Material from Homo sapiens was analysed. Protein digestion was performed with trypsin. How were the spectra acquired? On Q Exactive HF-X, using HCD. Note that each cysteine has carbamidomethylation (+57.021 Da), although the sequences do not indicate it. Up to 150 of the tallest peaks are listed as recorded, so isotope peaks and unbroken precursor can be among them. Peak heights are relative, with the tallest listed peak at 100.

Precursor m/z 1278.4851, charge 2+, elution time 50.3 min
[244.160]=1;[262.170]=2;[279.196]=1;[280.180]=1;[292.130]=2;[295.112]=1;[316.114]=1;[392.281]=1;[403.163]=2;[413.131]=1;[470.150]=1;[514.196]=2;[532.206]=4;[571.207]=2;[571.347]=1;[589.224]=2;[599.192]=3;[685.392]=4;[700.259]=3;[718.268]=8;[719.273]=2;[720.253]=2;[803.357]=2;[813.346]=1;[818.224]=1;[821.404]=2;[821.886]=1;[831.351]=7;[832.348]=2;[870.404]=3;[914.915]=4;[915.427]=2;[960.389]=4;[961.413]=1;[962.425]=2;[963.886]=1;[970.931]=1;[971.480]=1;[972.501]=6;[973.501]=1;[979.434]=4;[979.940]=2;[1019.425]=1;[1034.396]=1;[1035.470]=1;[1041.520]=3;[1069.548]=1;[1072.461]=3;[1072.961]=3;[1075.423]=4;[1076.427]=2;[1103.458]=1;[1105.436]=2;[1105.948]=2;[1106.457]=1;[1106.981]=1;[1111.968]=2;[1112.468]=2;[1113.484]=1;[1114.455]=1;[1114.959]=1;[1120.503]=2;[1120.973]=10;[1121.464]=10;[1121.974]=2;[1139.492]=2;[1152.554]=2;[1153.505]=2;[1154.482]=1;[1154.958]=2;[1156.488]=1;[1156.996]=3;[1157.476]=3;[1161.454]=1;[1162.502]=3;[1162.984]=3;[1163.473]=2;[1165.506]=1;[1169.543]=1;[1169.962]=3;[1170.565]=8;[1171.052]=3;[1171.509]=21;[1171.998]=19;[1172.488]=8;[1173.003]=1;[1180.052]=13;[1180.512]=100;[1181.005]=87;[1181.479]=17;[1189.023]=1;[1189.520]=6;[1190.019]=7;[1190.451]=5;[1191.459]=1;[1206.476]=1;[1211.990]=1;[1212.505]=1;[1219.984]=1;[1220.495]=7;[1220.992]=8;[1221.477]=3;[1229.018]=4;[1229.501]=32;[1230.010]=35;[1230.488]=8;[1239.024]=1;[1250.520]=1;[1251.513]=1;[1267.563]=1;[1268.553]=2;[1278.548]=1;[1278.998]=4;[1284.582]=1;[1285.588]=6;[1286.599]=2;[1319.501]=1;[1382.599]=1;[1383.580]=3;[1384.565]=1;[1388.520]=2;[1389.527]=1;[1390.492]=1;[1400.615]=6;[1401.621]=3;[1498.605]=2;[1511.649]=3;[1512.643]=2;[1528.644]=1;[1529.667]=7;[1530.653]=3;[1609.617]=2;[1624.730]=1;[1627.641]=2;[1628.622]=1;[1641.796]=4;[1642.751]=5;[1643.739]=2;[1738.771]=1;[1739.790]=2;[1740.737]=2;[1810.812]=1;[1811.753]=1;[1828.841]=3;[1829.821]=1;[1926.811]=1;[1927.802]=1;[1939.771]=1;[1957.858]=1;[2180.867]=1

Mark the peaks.
y2-H2O	262.17
y2	280.18
int GEE	316.11
b4-H3PO4	403.16
b5-H3PO4	532.21
y4	571.35
b6-H3PO4	589.22
y5	685.39
b7-H3PO4	718.27
b7-H3PO4 M+1	719.27
y14-H3PO4++	821.89
b8-H3PO4	831.35
b8-H3PO4 M+1	832.35
y16-H3PO4++	914.92
b9-H3PO4	960.39
y16++	963.89
y8	972.50
y8 M+1	973.50
y17-H3PO4++	979.43
y17-H3PO4++ M+1	979.94
y17-H2O++	1019.43
y9-H3PO4	1041.52
y19-H3PO4++	1072.46
y19-H3PO4++ M+1	1072.96
b10-H3PO4	1075.42
b10-H3PO4 M+1	1076.43
y9	1139.49
y10-H3PO4	1170.57
b11-H3PO4	1190.45
b11-H3PO4 M+1	1191.46
precursor-H3PO4++	1229.50
precursor-H3PO4++ M+1	1230.01
y10-H2O	1250.52
y10-H2O M+1	1251.51
y10	1268.55
y11-H3PO4	1285.59
y11-H3PO4 M+1	1286.60
b12-H3PO4	1319.50
y11	1383.58
y12-H3PO4	1400.62
y12-H3PO4 M+1	1401.62
y12	1498.61
y13-H3PO4	1529.67
y13-H2O	1609.62
y13	1627.64
y14-H3PO4	1642.75
y14	1740.74
y16-H3PO4	1828.84
y16	1926.81
y16 M+1	1927.80
y17-H3PO4	1957.86

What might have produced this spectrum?
FS[Phospho]GEEGEIEDDES[Phospho]GTENR[Label:13C(6)]EEK[Label:2H(4)]
Conf.: probable

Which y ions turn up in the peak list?
y2, y4, y5, y8, y9, y10, y11, y12, y13, y14 and y16.

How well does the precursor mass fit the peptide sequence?
Theory gives m/z 1278.4826; the error is then +1.9 ppm.

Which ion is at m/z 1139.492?
m/z 1139.492, ion y9, the last 9 residues (SGTENREEK), charge 1+.

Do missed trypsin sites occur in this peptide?
It has none.